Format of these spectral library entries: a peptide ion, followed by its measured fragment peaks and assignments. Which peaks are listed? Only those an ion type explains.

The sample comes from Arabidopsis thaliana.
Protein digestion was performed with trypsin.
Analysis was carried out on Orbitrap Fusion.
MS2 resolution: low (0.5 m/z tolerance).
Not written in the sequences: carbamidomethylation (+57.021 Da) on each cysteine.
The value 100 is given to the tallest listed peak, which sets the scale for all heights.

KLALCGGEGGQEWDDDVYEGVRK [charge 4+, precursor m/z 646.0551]
157.08 67 b3 2+
159.11 100 W immonium
350.64 17 b7 2+
376.12 20 y6 2+
398.23 17 a4
426.30 50 b4
459.19 51 y4
586.24 38 b5
588.29 67 y5
691.23 95 y11 2+
700.32 34 b7
751.45 86 y6 or b14 2+
755.83 96 y12 2+
829.33 34 b8
850.42 29 y7
876.85 32 y15 2+
943.48 46 b10
965.58 24 y8
969.91 13 y17 2+
1080.51 26 y9
1081.58 27 b20-H2O 2+
1195.53 38 y10
1196.53 26 y10 isotope
1364.62 12 y11-NH3
1381.77 12 y11
Confidence: 98%

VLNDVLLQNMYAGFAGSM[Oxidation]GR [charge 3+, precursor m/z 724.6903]
175.09 10 y1
185.09 34 a2
213.23 31 b2
232.11 12 y2
327.23 20 b3
371.36 12 y7 2+
442.16 29 b4
466.17 20 y4
523.22 100 y5
524.17 31 y5 isotope
541.28 34 b5
594.20 46 y6
595.21 21 y6 isotope
652.35 47 b11 2+
798.33 77 y8
799.27 42 y8 isotope
869.36 75 y9
870.39 40 y9 isotope
992.50 15 b9-NH3
1009.55 40 b9
1010.47 26 b9 isotope
1032.55 43 y10
1033.54 21 y10 isotope
1140.61 36 b10
1141.65 16 b10 isotope
1277.62 7 y12
1405.51 10 y13
1406.67 8 y13 isotope
Confidence: 99%

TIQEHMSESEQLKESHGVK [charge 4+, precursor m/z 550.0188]
187.09 79 a2
215.02 9 b2
303.23 3 y3
305.27 3 b5 2+
343.18 3 b3
449.44 3 y8 2+
504.65 9 y9-H2O 2+ or y9-NH3 2+
527.03 31 y5
655.75 90 y17-H2O 3+
656.31 100 y6
661.59 22 y17 3+
729.37 16 y13 2+
766.45 4 y7-H2O
784.46 12 y7
794.85 9 y14 2+
863.35 9 y15 2+
897.55 4 y8
Confidence: 99%